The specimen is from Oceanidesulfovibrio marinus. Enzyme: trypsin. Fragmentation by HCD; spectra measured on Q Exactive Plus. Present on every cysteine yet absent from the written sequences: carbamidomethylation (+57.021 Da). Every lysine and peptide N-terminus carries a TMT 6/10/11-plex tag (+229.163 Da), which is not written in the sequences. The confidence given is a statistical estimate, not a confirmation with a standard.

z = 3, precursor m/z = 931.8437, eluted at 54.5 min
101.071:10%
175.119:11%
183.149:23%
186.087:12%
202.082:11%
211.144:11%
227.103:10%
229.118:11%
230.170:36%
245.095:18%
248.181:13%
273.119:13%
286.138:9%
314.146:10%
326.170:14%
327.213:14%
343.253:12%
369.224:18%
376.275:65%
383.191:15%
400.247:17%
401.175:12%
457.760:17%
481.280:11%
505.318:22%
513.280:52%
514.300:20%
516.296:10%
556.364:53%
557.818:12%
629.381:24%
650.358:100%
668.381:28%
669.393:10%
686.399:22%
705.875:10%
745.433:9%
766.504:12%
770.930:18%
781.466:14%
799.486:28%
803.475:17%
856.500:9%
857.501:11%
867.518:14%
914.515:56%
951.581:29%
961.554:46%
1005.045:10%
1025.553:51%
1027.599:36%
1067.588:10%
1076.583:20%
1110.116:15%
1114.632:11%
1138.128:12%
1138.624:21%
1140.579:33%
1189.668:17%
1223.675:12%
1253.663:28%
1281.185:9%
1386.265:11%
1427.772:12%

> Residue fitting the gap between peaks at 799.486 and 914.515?
The step is 115.029; aspartate (D) has residue mass 115.027 and matches it.

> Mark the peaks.
  101.071 immonium Q
  230.170 cleaved tag
  273.119 internal SNA
  286.138 internal GLD
  314.146 internal NAQ
  326.170 internal IDP
  376.275 y1
  401.175 internal SNAQ
  481.280 y6-CH4SO²⁺
  505.318 y2
  513.280 y6²⁺
  516.296 b3
  629.381 b4
  668.381 y3
  686.399 b5
  781.466 y4
  799.486 b6
  914.515 b7
  961.554 y6-CH4SO
  1025.553 y6
  1027.599 b8
  1076.583 y7-CH4SO
  1114.632 b9
  1140.579 y7
  1189.668 y8-CH4SO
  1253.663 y8
  1427.772 b12

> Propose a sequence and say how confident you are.
ASQLGLDISNAQIIDPM[+15.9949]LYEK (confidence 99%)

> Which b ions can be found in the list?
b3, b4, b5, b6, b7, b8, b9 and b12.

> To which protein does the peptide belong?
Phosphate acetyltransferase (E8L03_10970, A0ABX6NIH9), residues 431 to 451 (other genes whose proteins hold it: 1).

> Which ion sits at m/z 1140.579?
The ion y7 accounts for m/z 1140.579: the last 7 residues (DPMLYEK), charge 1+.